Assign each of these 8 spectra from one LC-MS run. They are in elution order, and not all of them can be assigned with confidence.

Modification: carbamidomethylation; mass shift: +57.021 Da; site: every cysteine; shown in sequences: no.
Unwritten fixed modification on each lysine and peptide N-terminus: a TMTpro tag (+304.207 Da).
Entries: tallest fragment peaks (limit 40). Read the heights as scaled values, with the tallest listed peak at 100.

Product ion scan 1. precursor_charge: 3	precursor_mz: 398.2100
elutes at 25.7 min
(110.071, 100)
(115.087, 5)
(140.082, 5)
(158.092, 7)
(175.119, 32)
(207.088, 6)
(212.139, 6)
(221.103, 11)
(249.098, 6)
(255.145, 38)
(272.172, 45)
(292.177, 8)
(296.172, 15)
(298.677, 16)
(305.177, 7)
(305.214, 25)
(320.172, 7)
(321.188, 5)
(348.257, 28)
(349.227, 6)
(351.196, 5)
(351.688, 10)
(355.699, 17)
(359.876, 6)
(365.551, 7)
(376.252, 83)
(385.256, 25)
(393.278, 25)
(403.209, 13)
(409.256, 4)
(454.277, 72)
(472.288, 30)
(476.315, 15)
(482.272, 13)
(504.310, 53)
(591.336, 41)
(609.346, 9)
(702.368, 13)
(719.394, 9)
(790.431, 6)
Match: AQHS(ph)LPR [99%]
PTMs: phosphorylation on S4
Bond coverage: 6 of 6
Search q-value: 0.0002
From protein: Dual specificity testis-specific protein kinase 1 (Tesk1, O70146)
Residues the ladder does not order: none
Fragment ions: 110.07 [imm(H)] | 158.09 [y1-NH3] | 175.12 [y1] | 255.15 [y2-NH3] | 272.17 [y2] | 296.17 [y5-H3PO4++] | 305.21 [tag ion] | 321.19 [b3++] | 348.26 [a1] | 355.70 [b4-H3PO4++] | 365.55 [precursor-H3PO4+++] | 376.25 [b1] | 385.26 [y3] | 454.28 [y4-H3PO4] | 476.32 [a2] | 504.31 [b2] | 591.34 [y5-H3PO4] | 719.39 [y6-H3PO4]

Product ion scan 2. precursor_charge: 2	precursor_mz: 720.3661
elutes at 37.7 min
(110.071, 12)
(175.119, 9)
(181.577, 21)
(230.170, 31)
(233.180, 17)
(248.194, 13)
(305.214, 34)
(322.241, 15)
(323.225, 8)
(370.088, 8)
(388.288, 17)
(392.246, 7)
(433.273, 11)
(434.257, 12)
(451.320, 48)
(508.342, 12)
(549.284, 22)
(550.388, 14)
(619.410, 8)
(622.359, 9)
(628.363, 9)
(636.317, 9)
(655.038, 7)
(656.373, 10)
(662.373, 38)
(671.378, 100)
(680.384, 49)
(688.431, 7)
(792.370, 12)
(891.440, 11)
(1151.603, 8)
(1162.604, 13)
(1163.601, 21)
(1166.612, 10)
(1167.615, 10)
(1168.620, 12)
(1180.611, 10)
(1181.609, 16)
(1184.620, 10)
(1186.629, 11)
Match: EDSSS(ph)VK [90%] / EDSS(ph)SVK [10%]
PTMs: phosphorylation on S5
Bond coverage: 5 of 6
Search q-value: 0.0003
From protein: Synergin gamma (Synrg, Q5SV85)
Residues the ladder does not order: S4-S5
Fragment ions, taking the likeliest candidate: 305.21 [tag ion] | 434.26 [b1] | 451.32 [y1] | 549.28 [b2] | 550.39 [y2] | 619.41 [y3-H3PO4] | 636.32 [b3] | 671.38 [precursor-H3PO4++] | 792.37 [b5-H3PO4]

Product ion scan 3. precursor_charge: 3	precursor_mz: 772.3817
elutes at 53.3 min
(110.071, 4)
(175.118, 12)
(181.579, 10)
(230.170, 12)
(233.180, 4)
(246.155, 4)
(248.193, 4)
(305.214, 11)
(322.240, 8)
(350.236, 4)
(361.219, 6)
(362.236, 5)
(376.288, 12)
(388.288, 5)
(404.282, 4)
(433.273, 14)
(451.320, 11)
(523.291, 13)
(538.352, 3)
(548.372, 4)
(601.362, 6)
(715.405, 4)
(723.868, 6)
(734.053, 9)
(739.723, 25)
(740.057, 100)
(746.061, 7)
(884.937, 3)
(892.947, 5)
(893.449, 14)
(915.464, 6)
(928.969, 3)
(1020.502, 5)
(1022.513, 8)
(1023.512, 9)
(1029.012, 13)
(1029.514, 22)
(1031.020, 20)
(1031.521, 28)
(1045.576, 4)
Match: GAPANVS(ph)SSDLTGRQEVSR [35%] / GAPANVSS(ph)SDLTGRQEVSR [30%] / GAPANVSSS(ph)DLTGRQEVSR [25%]
Fragment ions, taking the likeliest candidate: 175.12 [y1] | 305.21 [tag ion] | 361.22 [y3] | 362.24 [b1] | 433.27 [b2] | 523.29 [y9++] | 601.36 [b4] | 715.41 [b5] | 739.72 [precursor-H3PO4+++] | 892.95 [y17-H3PO4++] | 915.46 [y8-NH3] | 928.97 [b16-H3PO4++] | 1045.58 [y9]

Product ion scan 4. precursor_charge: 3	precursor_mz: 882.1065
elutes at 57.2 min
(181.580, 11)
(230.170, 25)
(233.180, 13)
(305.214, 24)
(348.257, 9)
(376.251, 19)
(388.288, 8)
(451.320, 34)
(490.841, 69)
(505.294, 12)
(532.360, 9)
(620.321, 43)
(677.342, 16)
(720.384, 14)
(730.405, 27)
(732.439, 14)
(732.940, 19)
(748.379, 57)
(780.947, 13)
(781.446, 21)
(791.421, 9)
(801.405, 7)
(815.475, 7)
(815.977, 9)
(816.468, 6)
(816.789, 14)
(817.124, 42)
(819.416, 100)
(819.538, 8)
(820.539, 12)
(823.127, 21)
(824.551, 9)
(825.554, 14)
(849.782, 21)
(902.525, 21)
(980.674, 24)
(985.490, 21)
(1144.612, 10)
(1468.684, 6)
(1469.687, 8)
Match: AEDGAAPS(ph)PSSET(ph)PKK [90%]
PTMs: phosphorylation on S8 and phosphorylation on T13
Bond coverage: 8 of 15
From protein: Myristoylated alanine-rich C-kinase substrate (Marcks, P26645)
Residues the ladder does not order: P7-T13, P14-K15
Fragment ions: 305.21 [tag ion] | 348.26 [a1] | 376.25 [b1] | 451.32 [y1] | 490.84 [y3++] | 505.29 [b2] | 532.36 [y4-H3PO4++] | 620.32 [b3] | 677.34 [b4] | 720.38 [a5] | 732.44 [y8-H3PO4++] | 732.94 [y8-H3PO4++ M+1] | 748.38 [b5] | 791.42 [a6] | 801.41 [b6-H2O] | 819.42 [b6] | 980.67 [y3] | 985.49 [b8-H3PO4]

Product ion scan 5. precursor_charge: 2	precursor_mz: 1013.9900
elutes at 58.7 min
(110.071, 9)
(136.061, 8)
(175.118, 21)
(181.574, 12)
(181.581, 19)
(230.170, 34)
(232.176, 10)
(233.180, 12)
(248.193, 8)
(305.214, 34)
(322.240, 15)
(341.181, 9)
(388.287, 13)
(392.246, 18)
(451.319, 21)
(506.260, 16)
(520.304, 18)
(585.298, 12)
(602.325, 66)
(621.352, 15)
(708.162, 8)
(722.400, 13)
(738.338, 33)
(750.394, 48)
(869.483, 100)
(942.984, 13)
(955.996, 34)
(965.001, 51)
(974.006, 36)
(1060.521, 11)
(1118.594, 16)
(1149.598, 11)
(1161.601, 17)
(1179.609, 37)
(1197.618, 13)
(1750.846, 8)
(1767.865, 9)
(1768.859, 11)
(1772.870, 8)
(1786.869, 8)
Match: SQTEPGSS(ph)PGIPSGVSR [75%] / SQTEPGS(ph)SPGIPSGVSR [15%]
Fragment ions, taking the likeliest candidate: 175.12 [y1] | 305.21 [tag ion] | 341.18 [int. PSGV] | 392.25 [b1] | 520.30 [b2] | 585.30 [y6-NH3] | 602.33 [y6] | 621.35 [b3] | 722.40 [a4] | 750.39 [b4] | 869.48 [y9] | 965.00 [precursor-H3PO4++] | 1060.52 [b8-H3PO4] | 1179.61 [y13-H3PO4]

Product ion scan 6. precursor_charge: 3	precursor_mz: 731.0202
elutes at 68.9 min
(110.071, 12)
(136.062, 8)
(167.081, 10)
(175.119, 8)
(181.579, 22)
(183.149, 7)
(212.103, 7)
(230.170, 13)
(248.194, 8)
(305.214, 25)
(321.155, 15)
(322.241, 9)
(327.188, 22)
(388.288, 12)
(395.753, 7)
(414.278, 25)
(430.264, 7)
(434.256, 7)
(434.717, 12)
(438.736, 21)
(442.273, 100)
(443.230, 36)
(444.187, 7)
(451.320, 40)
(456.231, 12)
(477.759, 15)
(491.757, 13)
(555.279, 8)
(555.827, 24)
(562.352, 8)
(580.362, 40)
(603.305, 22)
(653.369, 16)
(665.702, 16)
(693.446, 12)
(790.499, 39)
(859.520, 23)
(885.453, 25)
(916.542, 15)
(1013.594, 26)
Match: HPNYS(ph)PPGS(ph)PIEK [99%]
PTMs: phosphorylation on S5 and phosphorylation on S9
Bond coverage: 6 of 12
From protein: Zinc finger transcription factor Trps1 (Trps1, Q925H1)
Residues the ladder does not order: P2-N3, Y4-S9
Fragment ions: 110.07 [imm(H)] | 212.10 [int. PN] | 305.21 [tag ion] | 327.19 [b3++] | 395.75 [y4++] | 414.28 [a1] | 430.26 [y5-H3PO4++] | 442.27 [b1] | 443.23 [b5-H3PO4++] | 451.32 [y1] | 491.76 [b6-H3PO4++] | 555.83 [y8-H3PO4++] | 562.35 [y2-H2O] | 580.36 [y2] | 653.37 [b3] | 693.45 [y3] | 790.50 [y4] | 859.52 [y5-H3PO4] | 885.45 [b5-H3PO4] | 916.54 [y6-H3PO4] | 1013.59 [y7-H3PO4]

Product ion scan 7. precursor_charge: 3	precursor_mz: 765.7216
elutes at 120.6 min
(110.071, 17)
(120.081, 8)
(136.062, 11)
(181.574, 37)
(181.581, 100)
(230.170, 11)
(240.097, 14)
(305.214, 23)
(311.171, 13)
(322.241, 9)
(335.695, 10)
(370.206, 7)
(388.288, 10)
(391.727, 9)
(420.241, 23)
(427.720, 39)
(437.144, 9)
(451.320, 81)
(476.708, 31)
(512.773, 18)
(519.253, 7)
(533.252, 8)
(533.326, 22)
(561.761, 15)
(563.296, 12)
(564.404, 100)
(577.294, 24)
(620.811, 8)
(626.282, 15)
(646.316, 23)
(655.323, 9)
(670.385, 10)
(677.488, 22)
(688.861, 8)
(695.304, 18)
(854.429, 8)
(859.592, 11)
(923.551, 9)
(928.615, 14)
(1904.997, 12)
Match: DLHS(ph)DLGESS(ph)LILK [95%]
PTMs: phosphorylation on S4 and phosphorylation on S10
Bond coverage: 10 of 13
From protein: Activin receptor type-1-like (Acvrl1, Q61288)
Residues the ladder does not order: S4-D5, S9-L11
Fragment ions: 110.07 [imm(H)] | 305.21 [tag ion] | 335.70 [b3++] | 370.21 [b4-H3PO4++] | 420.24 [b1] | 427.72 [b5-H3PO4++] | 451.32 [y1] | 476.71 [b5++] | 512.77 [b7-H3PO4++] | 533.25 [b6++] | 533.33 [b2] | 561.76 [b7++] | 564.40 [y2] | 577.29 [b8-H3PO4++] | 620.81 [b9-H3PO4++] | 626.28 [b8++] | 670.39 [b3] | 677.49 [y3] | 854.43 [b5-H3PO4] | 859.59 [y5-H3PO4]

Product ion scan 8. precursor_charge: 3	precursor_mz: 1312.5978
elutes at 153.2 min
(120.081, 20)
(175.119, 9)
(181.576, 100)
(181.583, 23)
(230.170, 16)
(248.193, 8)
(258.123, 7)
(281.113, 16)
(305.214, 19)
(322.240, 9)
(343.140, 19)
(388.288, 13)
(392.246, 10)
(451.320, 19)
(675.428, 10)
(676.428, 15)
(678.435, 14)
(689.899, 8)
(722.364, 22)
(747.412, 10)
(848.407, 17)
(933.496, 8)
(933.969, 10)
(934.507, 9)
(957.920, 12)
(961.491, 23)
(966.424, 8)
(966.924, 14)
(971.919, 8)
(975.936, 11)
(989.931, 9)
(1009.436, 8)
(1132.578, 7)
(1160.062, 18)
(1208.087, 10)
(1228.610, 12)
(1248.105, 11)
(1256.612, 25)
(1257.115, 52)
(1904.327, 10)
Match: SSGADGS(ph)LPST(ph)PPPPEEEEDDLYRQSLEIISR [40%] / SSGADGS(ph)LPS(ph)TPPPPEEEEDDLYRQSLEIISR [10%] / SSGADGSLPS(ph)T(ph)PPPPEEEEDDLYRQSLEIISR [10%]
Fragment ions, taking the likeliest candidate: 175.12 [y1] | 305.21 [tag ion] | 392.25 [b1] | 722.36 [b5] | 848.41 [b7-H3PO4] | 961.49 [b8-H3PO4] | 1208.09 [y20++] | 1248.11 [y21-NH3++] | 1256.61 [y21++] | 1257.12 [y21++ M+1]

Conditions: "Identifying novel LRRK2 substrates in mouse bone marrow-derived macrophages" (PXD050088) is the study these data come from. The sample was obtained from Mus musculus. Protease used: trypsin. Mass spectrometer: Orbitrap Eclipse. Fragmentation method: HCD.